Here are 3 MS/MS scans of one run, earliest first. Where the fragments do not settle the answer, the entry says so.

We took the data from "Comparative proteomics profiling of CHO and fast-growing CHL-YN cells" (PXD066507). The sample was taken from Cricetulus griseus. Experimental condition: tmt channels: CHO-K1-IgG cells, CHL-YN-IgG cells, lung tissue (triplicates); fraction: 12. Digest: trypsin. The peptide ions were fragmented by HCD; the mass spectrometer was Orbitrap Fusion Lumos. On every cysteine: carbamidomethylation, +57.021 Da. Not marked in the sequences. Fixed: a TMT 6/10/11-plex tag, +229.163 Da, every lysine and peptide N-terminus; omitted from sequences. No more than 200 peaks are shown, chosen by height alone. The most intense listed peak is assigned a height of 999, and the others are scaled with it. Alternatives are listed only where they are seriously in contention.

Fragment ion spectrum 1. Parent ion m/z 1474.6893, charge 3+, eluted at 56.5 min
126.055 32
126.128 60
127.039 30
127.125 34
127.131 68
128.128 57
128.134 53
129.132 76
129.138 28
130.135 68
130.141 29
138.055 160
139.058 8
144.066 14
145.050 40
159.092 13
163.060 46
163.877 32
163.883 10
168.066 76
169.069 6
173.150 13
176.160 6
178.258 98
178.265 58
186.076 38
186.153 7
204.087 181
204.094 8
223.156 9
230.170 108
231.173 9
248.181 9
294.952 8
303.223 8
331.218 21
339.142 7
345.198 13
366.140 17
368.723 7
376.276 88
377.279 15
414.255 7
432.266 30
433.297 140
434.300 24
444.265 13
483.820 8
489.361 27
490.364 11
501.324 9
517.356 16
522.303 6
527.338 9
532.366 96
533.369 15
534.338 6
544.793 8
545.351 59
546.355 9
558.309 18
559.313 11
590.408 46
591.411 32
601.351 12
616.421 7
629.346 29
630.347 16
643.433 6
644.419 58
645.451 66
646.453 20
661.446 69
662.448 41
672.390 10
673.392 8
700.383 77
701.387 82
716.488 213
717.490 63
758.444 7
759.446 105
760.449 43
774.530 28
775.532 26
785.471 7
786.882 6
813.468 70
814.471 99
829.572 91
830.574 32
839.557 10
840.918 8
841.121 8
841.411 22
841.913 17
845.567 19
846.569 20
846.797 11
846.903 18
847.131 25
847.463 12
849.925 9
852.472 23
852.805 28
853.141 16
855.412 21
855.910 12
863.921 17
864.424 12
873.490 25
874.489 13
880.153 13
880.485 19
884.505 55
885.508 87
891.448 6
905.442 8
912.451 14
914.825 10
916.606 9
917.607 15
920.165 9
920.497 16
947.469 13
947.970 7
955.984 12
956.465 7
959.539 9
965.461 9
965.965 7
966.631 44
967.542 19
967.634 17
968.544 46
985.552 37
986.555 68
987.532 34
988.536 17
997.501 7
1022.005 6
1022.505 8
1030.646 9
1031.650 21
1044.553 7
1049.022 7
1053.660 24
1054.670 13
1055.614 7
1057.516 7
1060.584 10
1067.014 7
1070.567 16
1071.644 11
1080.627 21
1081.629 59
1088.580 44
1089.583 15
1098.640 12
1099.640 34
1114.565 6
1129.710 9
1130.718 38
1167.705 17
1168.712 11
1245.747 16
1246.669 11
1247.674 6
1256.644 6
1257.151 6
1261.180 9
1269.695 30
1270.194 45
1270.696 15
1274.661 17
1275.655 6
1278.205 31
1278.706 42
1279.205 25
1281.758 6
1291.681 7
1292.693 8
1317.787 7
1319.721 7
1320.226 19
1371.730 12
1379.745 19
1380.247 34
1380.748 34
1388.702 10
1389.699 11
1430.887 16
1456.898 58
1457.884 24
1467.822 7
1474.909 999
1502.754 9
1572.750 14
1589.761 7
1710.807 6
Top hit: not identified
Observed mass: 4421.046 Da

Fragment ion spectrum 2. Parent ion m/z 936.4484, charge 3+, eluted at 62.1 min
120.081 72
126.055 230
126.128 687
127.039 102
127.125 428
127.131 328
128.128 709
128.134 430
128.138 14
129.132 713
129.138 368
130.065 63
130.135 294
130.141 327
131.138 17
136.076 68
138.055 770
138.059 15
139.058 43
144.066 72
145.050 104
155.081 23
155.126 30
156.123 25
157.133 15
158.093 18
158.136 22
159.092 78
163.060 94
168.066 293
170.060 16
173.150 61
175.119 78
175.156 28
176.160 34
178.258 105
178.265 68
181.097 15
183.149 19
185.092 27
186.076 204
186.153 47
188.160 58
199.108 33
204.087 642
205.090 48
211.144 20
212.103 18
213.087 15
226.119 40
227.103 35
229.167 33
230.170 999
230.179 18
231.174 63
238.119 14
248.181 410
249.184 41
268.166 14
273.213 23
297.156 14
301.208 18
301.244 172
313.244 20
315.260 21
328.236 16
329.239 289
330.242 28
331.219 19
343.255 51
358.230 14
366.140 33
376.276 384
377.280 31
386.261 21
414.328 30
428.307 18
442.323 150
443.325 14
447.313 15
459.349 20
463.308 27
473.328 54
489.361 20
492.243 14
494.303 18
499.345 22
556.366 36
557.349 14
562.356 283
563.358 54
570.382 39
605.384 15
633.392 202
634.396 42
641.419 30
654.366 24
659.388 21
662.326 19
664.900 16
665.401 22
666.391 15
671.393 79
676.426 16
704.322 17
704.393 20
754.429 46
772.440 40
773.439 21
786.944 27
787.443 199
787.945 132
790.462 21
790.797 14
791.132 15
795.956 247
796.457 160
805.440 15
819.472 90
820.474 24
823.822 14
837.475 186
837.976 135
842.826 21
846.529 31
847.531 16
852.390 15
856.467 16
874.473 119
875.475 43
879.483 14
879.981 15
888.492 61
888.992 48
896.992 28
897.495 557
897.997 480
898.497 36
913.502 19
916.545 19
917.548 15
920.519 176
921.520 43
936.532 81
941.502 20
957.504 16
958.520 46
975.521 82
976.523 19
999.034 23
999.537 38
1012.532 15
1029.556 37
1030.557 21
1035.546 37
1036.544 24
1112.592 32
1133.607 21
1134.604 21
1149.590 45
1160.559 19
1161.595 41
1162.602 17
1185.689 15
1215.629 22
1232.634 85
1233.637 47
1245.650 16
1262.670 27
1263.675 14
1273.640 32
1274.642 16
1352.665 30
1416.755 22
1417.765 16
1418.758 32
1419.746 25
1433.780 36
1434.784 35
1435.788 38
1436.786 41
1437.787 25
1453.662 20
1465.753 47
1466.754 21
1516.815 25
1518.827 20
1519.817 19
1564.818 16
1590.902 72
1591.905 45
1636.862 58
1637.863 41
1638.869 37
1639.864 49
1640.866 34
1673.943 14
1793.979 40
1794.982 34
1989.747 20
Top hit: VIN(HexNAc2Hex5)DTWAWK
Chance of being right: 90%
Modified residues: an N-glycan of composition HexNAc2Hex5 on N3
Precursor mass error: +1.2 ppm
Bond coverage: 8 of 8
Observed mass: 2806.323 Da
Peak labels: y1 (376.276); y2 (562.356); y3 (633.392); y4 (819.472); y5 (920.519); y6 (1035.546); y7 (1149.590); y8 (1262.670); b1 (329.239); b2 (442.323); b3 (556.366); b4 (671.393); b5 (772.440); b6 (958.520); b7 (1029.556); b8 (1215.629); b4-17 (654.366); b5-18 (754.429); a1 (301.244); a2 (414.328); ox HexNAc fragment (138.055); ox HexNAc fragment (144.066); ox HexNAc-2H2O (168.066); ox HexNAc-H2O (186.076); ox HexNAc (204.087); ox HexHexNAc (366.140); Y0^2 (795.956); Y1^2 (897.495); Y2^2 (999.034); Y0 (1590.902); Y1 (1793.979); imm(W) (159.092); tag ion (230.170); reporter (126.128); reporter (127.125); reporter (127.131); reporter (128.128); reporter (128.134); reporter (128.138); reporter (129.132); reporter (129.138); reporter (130.135); reporter (130.141); reporter (131.138); ox HexNAc fragment M+1 (139.058); ox HexNAc M+1 (205.090); tag ion M+1 (231.174); b1 M+1 (330.242); y1 M+1 (377.280); b2 M+1 (443.325); y2 M+1 (563.358); y3 M+1 (634.396); b5 M+1 (773.439); Y0^2 M+1 (796.457); y4 M+1 (820.474); Y1^2 M+1 (897.997); Y1^2 M+2 (898.497); y5 M+1 (921.520); Y2^2 M+1 (999.537); b7 M+1 (1030.557); y6 M+1 (1036.544); y8 M+1 (1263.675); Y0 M+1 (1591.905); Y1 M+1 (1794.982)

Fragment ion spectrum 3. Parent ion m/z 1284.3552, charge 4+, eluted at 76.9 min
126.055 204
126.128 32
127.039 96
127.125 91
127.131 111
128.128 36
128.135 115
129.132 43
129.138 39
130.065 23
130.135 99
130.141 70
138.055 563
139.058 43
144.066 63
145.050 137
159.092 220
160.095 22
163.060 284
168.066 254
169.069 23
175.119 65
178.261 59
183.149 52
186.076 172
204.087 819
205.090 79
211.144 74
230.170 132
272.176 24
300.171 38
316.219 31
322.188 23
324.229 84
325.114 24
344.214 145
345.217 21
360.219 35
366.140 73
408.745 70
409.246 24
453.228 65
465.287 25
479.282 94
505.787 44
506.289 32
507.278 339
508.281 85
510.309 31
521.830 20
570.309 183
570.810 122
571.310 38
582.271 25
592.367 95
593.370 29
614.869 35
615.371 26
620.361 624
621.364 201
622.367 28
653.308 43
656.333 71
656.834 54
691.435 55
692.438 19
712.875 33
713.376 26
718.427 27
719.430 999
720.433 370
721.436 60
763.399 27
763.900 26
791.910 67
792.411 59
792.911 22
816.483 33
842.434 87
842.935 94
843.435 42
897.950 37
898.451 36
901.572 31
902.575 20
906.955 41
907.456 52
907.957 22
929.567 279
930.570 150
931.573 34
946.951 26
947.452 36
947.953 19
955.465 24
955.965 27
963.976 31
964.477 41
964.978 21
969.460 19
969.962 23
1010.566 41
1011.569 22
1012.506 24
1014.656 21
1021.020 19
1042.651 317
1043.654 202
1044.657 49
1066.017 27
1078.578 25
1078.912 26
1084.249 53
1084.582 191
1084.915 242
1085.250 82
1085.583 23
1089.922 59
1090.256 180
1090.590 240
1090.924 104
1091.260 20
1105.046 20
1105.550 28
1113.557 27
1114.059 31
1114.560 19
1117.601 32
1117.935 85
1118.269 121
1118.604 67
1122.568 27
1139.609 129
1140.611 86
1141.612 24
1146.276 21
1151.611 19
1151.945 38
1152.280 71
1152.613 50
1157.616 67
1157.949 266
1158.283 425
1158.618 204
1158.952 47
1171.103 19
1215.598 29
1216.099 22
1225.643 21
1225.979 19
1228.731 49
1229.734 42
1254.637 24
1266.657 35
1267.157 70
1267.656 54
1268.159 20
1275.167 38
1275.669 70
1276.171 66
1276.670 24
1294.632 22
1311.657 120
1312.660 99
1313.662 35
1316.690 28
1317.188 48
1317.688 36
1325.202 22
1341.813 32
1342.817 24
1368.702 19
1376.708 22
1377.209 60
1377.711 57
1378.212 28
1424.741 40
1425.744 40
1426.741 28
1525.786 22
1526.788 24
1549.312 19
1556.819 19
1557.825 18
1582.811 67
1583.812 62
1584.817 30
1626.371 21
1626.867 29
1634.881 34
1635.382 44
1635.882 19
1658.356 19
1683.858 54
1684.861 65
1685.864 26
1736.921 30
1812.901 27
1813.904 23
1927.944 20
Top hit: NYIVPILWLN(HexNAc2Hex9)ETGTIGDEKAEMFR with an M+2 precursor
Chance of being right: 90%
Modified residues: an N-glycan of composition HexNAc2Hex9 on N10
Bond coverage: 23 of 23
Observed mass: 5133.392 Da (M+2 peak)
Peak labels: y1 (175.119); y2 (322.188); y3 (453.228); y4 (582.271); y5 (653.308); y6 (1010.566); y6^2 (505.787); y7 (1139.609); y7^2 (570.309); y8 (1254.637); y9 (1311.657); y9^2 (656.333); y10 (1424.741); y10^2 (712.875); y11 (1525.786); y11^2 (763.399); y12 (1582.811); y12^2 (791.910); y13 (1683.858); y13^2 (842.434); y14 (1812.901); y14^2 (906.955); y15^2 (963.976); y17^2 (1113.557); y20^2 (1275.167); b1 (344.214); b2 (507.278); b3 (620.361); b4 (719.430); b5 (816.483); b6 (929.567); b7 (1042.651); b8 (1228.731); b9 (1341.813); y9-17 (1294.632); y14-18^2 (897.950); y15-17^2 (955.465); y20-17^2 (1266.657); a1 (316.219); a2 (479.282); a3 (592.367); a4 (691.435); a6 (901.572); a7 (1014.656); ox HexNAc fragment (138.055); ox HexNAc fragment (144.066); ox HexNAc-2H2O (168.066); ox HexNAc-H2O (186.076); ox HexNAc (204.087); ox HexHexNAc (366.140); Y0^3 (1089.922); Y1^3 (1157.616); internal-PI-28 (183.149); internal-PI (211.144); internal-LW-28 (272.176); internal-LW (300.171); internal-PIL (324.229); internal-PILW (510.309); imm(W) (159.092); tag ion (230.170); reporter (126.128); reporter (127.125); reporter (127.131); reporter (128.128); reporter (128.135); reporter (129.132); reporter (129.138); reporter (130.135); reporter (130.141); ox HexNAc fragment M+1 (139.058); imm(W) M+1 (160.095); ox HexNAc-2H2O M+1 (169.069); ox HexNAc M+1 (205.090); b1 M+1 (345.217); y6^2 M+1 (506.289); b2 M+1 (508.281); y7^2 M+1 (570.810); y7^2 M+2 (571.310); a3 M+1 (593.370); b3 M+1 (621.364); b3 M+2 (622.367); y9^2 M+1 (656.834); a4 M+1 (692.438); y10^2 M+1 (713.376); b4 M+1 (720.433); b4 M+2 (721.436); y11^2 M+1 (763.900); y12^2 M+1 (792.411); y12^2 M+2 (792.911); y13^2 M+1 (842.935); y13^2 M+2 (843.435); y14-18^2 M+1 (898.451); a6 M+1 (902.575); y14^2 M+1 (907.456); y14^2 M+2 (907.957); b6 M+1 (930.570); b6 M+2 (931.573); y15-17^2 M+1 (955.965); y15^2 M+1 (964.477); y15^2 M+2 (964.978); y6 M+1 (1011.569); b7 M+1 (1043.654); b7 M+2 (1044.657); Y0^3 M+1 (1090.256); Y0^3 M+2 (1090.590); Y0^3 M+3 (1090.924); y17^2 M+1 (1114.059); y17^2 M+2 (1114.560); y7 M+1 (1140.611); y7 M+2 (1141.612); Y1^3 M+1 (1157.949); Y1^3 M+2 (1158.283); Y1^3 M+3 (1158.618); b8 M+1 (1229.734); y20-17^2 M+1 (1267.157); y20-17^2 M+2 (1267.656); y20-17^2 M+3 (1268.159); y20^2 M+1 (1275.669); y20^2 M+2 (1276.171); y20^2 M+3 (1276.670); y9 M+1 (1312.660); y9 M+2 (1313.662); b9 M+1 (1342.817); y10 M+1 (1425.744); y10 M+2 (1426.741); y11 M+1 (1526.788); y12 M+1 (1583.812); y12 M+2 (1584.817); y13 M+1 (1684.861); y13 M+2 (1685.864); y14 M+1 (1813.904)